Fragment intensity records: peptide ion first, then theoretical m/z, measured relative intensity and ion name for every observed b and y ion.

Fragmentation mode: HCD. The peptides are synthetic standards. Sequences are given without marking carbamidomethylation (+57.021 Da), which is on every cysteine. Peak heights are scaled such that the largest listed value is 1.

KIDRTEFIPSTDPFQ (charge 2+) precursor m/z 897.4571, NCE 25
147.08/0.17 "y1"
242.19/0.01 "b2"
294.14/0.08 "y2"
357.21/0.04 "b3"
391.20/0.92 "y3"
506.22/0.11 "y4"
513.31/0.01 "b4"
607.27/0.04 "y5"
644.85/0.01 "b11^2"
702.36/0.17 "b12^2"
743.40/0.04 "b6"
750.89/0.11 "b13^2"
791.36/1.00 "y7"
824.42/0.31 "b14^2"
890.47/0.09 "b7"
904.44/0.08 "y8"
1003.56/0.98 "b8"
1051.51/0.03 "y9"
1100.61/0.03 "b9"
1187.64/0.03 "b10"
1288.69/0.04 "b11"
1403.72/0.33 "b12"

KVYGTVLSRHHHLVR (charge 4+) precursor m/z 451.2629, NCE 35
175.12/0.26 "y1"
228.17/0.04 "b2"
262.67/0.35 "y4^2"
274.19/0.11 "y2"
331.20/0.13 "y5^2"
385.56/0.04 "y9^3"
387.27/0.29 "y3"
391.23/0.02 "b3"
399.73/0.03 "y6^2"
418.58/0.04 "y10^3"
452.27/0.07 "y11^3"
471.27/0.13 "y12^3"
477.78/0.03 "y7^2"
502.80/0.02 "b9^2"
521.29/0.32 "y8^2"
524.33/0.23 "y4"
525.63/0.28 "y13^3"
549.30/0.05 "b5"
558.65/0.06 "y14^3"
571.33/0.03 "b10^2"
577.84/0.59 "y9^2"
627.37/0.22 "y10^2"
639.86/0.05 "b11^2"
661.39/0.05 "y5"
677.89/0.21 "y11^2"
706.41/1.00 "y12^2"
787.94/0.38 "y13^2"
798.45/0.06 "y6"

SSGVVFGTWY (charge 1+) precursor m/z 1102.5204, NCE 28
232.09/0.13 "b3"
331.16/1.00 "b4"
368.16/0.69 "y2"
430.23/0.98 "b5"
469.21/0.13 "y3"
526.23/0.08 "y4"
577.30/0.57 "b6"
634.32/0.27 "b7"
673.30/0.97 "y5"
735.37/0.67 "b8"
772.37/0.26 "y6"
921.45/0.29 "b9"
928.46/0.02 "y8"

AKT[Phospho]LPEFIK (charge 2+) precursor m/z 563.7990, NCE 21
147.11/0.26 "y1"
200.14/1.00 "b2"
260.20/0.08 "y2"
381.15/0.19 "b3"
407.27/0.14 "y3"
494.24/0.10 "b4"
528.28/0.22 "y8^2"
633.36/0.93 "y5"
720.33/0.09 "b6"
746.44/0.55 "y6"
867.40/0.09 "b7"
927.46/0.56 "y7"
980.49/0.16 "b8"

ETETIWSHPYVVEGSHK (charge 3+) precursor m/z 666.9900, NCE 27
147.11/0.01 "y1"
231.10/0.10 "b2"
284.17/0.01 "y2"
328.67/0.01 "y6^2"
360.14/0.01 "b3"
428.23/0.04 "y4"
461.19/0.01 "b4"
508.26/0.07 "y9^2"
557.27/0.05 "y5"
576.79/0.15 "y10^2"
620.31/0.21 "y11^2"
656.34/0.05 "y6"
713.35/1.00 "y12^2"
755.40/0.03 "y7"
769.89/0.30 "y13^2"
820.41/0.26 "y14^2"
884.94/0.20 "y15^2"
918.47/0.01 "y8"
935.46/0.02 "y16^2"
1015.52/0.20 "y9"
1152.58/0.01 "y10"

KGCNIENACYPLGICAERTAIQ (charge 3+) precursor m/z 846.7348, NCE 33
147.08/1.00 "y1"
260.16/0.30 "y2"
346.15/0.03 "b3"
351.67/0.04 "b6^2"
408.69/0.06 "b7^2"
432.25/0.03 "y4"
444.21/0.17 "b8^2"
460.20/0.04 "b4"
474.73/0.03 "y8^2"
524.22/0.04 "b9^2"
573.28/0.18 "b5"
588.35/0.17 "y5"
605.75/0.03 "b10^2"
654.28/0.06 "b11^2"
664.85/0.20 "y12^2"
702.32/0.18 "b6"
717.39/0.13 "y6"
739.33/0.02 "b13^2"
746.38/0.03 "y13^2"
788.43/0.26 "y7"
816.37/0.14 "b7"
887.40/0.22 "b8"
948.46/0.60 "y8"
1047.43/0.26 "b9"
1053.98/0.03 "b18^2"
1061.54/0.14 "y9"
1104.50/0.04 "b19^2"
1118.56/0.49 "y10"
1140.02/0.12 "b20^2"
1196.56/0.06 "b21^2"
1210.50/0.29 "b10"
1231.65/0.10 "y11"
1328.70/0.22 "y12"